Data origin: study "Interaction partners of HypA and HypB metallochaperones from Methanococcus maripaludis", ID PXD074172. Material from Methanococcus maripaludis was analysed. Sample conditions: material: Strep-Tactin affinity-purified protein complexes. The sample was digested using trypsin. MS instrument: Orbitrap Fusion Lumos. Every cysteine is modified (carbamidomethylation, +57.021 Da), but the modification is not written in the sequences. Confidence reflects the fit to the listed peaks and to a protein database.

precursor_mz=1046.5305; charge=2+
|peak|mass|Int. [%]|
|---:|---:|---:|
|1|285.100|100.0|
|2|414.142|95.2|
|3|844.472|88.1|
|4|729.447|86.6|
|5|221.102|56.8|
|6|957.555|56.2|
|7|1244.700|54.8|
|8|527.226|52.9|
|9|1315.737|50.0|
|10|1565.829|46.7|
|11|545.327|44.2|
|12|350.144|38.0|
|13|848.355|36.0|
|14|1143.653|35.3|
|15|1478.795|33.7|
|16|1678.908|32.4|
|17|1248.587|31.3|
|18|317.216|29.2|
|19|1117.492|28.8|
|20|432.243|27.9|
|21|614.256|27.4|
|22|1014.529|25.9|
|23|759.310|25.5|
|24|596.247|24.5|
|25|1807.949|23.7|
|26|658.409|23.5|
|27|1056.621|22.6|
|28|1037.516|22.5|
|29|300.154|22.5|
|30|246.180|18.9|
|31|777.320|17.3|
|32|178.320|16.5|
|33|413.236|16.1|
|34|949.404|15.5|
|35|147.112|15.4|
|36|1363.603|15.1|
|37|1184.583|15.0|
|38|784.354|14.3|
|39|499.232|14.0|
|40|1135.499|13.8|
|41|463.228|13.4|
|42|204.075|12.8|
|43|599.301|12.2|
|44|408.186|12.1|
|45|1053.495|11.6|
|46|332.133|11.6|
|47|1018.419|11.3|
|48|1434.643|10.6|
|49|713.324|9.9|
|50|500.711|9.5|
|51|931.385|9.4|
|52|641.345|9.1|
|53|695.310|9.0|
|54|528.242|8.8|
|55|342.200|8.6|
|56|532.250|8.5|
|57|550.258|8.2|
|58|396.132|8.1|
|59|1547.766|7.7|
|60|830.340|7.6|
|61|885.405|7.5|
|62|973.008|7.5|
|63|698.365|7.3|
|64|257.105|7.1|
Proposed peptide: M[+15.9949]HELSYATSVLN[+0.9840]AILDAVK
ID confidence: 75%
Next best: MH[+15.9949]ELSYATSVLN[+0.9840]AILDAVK, probability 20%
Species: Methanococcus maripaludis
Peak labels, taking the likeliest candidate:
147.112  y(1)
221.102  b(2)-CH4SO
246.180  y(2)
257.105  a(2)
285.100  b(2)
300.154  internal-LN[+0.9840]A
317.216  y(3)
342.200  internal-ILD
350.144  b(3)-CH4SO
396.132  b(3)-H2O
413.236  internal-LN[+0.9840]AI
414.142  b(3)
432.243  y(4)
463.228  b(4)-CH4SO
499.232  a(4)
527.226  b(4)
545.327  y(5)
550.258  b(5)-CH4SO
596.247  b(5)-H2O
614.256  b(5)
658.409  y(6)
713.324  b(6)-CH4SO
729.447  y(7)
759.310  b(6)-H2O
777.320  b(6)
784.354  b(7)-CH4SO
830.340  b(7)-H2O
844.472  y(8)
848.355  b(7)
885.405  b(8)-CH4SO
931.385  b(8)-H2O
949.404  b(8)
957.555  y(9)
973.008  y(18)++
1014.529  precursor-CH4SO++
1018.419  b(9)-H2O
1037.516  precursor-H2O++
1056.621  y(10)
1117.492  b(10)-H2O
1135.499  b(10)
1143.653  y(11)
1184.583  b(11)-CH4SO
1244.700  y(12)
1248.587  b(11)
1315.737  y(13)
1363.603  b(12)
1434.643  b(13)
1478.795  y(14)
1565.829  y(15)
1678.908  y(16)
1807.949  y(17)